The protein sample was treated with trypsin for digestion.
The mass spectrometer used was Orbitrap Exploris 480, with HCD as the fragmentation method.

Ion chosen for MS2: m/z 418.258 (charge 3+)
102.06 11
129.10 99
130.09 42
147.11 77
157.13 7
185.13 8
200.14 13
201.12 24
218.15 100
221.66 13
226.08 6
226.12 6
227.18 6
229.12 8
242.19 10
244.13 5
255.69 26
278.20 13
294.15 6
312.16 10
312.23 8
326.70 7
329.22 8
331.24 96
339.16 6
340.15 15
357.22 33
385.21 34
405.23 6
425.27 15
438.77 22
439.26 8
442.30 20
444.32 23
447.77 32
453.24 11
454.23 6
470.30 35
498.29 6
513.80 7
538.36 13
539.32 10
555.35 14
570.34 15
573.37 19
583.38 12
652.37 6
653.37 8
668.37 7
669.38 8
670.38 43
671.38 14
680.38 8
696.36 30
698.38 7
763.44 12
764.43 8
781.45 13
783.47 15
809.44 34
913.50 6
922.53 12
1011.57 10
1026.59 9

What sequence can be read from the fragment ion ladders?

Precursor (3+) at m/z 418.258: neutral mass 1251.752 Da.

The y ions, taken from the C-terminus, build up from water plus a proton (19.018):
y1 147.11: +128.09 = K
y2 218.15: +71.04 = A
y3 331.24: +113.09 = L/I
y4 444.32: +113.08 = L/I
y5 573.37: +129.05 = E
y6 670.38: +97.01 = N(-17.03)
y7 783.47: +113.09 = L/I
y9 1011.57: +228.10 = a gap that could be D + L/I, or E + V, or M + P, or N + N
Step from the last y ion to MH+: 241.19 = a gap that could be K + L/I

b ions in order from the N-terminus, measured from a proton (1.007):
b2 242.19: +241.18 = a gap that could be K + L/I
b3 357.22: +115.03 = D
b4 470.30: +113.08 = L/I
b5 583.38: +113.08 = L/I
b ion 809.44: +226.06 = residues not identified by this step
b ion 922.53: +113.09 = L/I
Gap between the last b ion and the whole peptide (MH+, less water): 312.22 = maybe R + R

These singly charged ions give only part of the sequence: <241.18>DLLN(-17.03)ELLAK. Leu and Ile weigh the same, so both are written L.

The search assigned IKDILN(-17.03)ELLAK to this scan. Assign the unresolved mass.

241.18: IK, 241.179 by calculation
The whole peptide comes to 1251.744 Da, against 1251.752 measured.

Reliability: 90%
Fragment annotation:
102.06	imm(E)
129.10	y1-H2O
130.09	y1-NH3
147.11	y1
157.13	internal LA-CO
185.13	internal LA
200.14	y2-H2O
201.12	y2-NH3
218.15	y2
227.18	internal IL
229.12	internal DI
242.19	b2
244.13	internal KD
329.22	a3
331.24	y3
340.15	internal LN(-17.03)E
357.22	b3
405.23	b7^2
442.30	a4
444.32	y4
470.30	b4
555.35	y5-H2O
570.34	y10^2
573.37	y5
583.38	b5
652.37	y6-H2O
670.38	y6
781.45	a7
783.47	y7
809.44	b7
922.53	b8
1011.57	y9